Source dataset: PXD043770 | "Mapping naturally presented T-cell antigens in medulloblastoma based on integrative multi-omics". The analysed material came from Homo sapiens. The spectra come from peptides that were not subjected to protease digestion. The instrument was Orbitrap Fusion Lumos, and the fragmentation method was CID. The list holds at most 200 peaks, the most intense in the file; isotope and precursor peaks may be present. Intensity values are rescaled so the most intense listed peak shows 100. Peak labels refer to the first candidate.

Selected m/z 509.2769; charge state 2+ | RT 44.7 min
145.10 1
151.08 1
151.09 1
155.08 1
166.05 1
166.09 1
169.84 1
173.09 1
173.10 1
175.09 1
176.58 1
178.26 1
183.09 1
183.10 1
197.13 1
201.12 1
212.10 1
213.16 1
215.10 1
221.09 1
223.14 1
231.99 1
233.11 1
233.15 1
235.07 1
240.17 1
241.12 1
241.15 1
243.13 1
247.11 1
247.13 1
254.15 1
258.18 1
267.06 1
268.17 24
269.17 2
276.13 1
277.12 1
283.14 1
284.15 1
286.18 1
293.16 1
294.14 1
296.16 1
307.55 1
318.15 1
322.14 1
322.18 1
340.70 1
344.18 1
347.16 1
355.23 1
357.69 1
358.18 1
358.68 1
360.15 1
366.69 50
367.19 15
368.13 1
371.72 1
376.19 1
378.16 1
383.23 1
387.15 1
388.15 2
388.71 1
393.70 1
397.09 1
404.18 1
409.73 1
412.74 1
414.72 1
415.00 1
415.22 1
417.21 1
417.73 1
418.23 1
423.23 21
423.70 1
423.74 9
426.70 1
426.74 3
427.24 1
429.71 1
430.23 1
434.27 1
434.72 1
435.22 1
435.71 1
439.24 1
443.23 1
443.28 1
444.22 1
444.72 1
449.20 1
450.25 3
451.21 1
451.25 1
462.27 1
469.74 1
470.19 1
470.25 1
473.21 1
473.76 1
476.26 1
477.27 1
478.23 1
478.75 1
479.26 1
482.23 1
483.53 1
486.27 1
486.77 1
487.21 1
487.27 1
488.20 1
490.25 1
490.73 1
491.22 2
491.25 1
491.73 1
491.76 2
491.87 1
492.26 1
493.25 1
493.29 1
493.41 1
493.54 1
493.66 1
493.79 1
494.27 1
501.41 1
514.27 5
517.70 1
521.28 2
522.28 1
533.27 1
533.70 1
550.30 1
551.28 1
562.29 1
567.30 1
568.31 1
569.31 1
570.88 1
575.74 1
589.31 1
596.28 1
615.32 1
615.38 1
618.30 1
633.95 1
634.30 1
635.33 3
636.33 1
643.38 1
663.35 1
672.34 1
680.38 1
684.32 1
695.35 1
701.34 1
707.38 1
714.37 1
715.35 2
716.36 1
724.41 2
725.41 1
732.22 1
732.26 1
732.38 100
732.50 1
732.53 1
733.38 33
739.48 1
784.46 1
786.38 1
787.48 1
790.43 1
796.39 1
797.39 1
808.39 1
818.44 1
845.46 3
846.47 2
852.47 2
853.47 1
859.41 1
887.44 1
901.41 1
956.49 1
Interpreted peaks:
166.09 → y1
294.14 → y2
450.25 → y3
521.28 → y4
635.33 → y5
732.38 → y6
366.69 → y6++
845.46 → y7
423.23 → y7++
473.76 → y8++
173.09 → b2
286.18 → b3
383.23 → b4
568.31 → b6
724.41 → b7
852.47 → b8
426.74 → b8++
276.13 → y2-H2O
277.12 → y2-NH3
618.30 → y5-NH3
715.35 → y6-NH3
358.18 → y6-NH3++
414.72 → y7-NH3++
155.08 → b2-H2O
268.17 → b3-H2O
550.30 → b6-H2O
551.28 → b6-NH3
707.38 → b7-NH3
417.73 → b8-H2O++
145.10 → a2
258.18 → a3
355.23 → a4
212.10 → int. PN
283.14 → int. PNA
439.24 → int. PNAR
470.25 → int. NARQ
567.30 → int. PNARQ
269.17 → b3-H2O 13C
358.68 → y6-NH3++ 13C
367.19 → y6++ 13C
415.22 → y7-NH3++ 13C
423.74 → y7++ 13C
427.24 → b8++ 13C
451.25 → y3 13C
522.28 → y4 13C
569.31 → b6 13C
636.33 → y5 13C
716.36 → y6-NH3 13C
725.41 → b7 13C
733.38 → y6 13C
846.47 → y7 13C
853.47 → b8 13C
Candidate peptides:
1. ATIPNARQF - confident, 99%
Formula: C45H72N14O13 | Precursor error: -1.1 ppm | Cleavages seen: 8 of 8 | Source protein: Exosome RNA helicase MTR4 (MTREX, P42285) | Neutral mass: 1016.539 Da
Further peaks fit a co-eluting peptide: M[+15.9949]VAPVTGNDV [z=2] - y2 233.11, b2 247.11, b3 318.15, y3 347.16, y4 404.18, b5 514.27, b6 615.32, b7 672.34, y7 701.34, b8 786.38, b9 901.41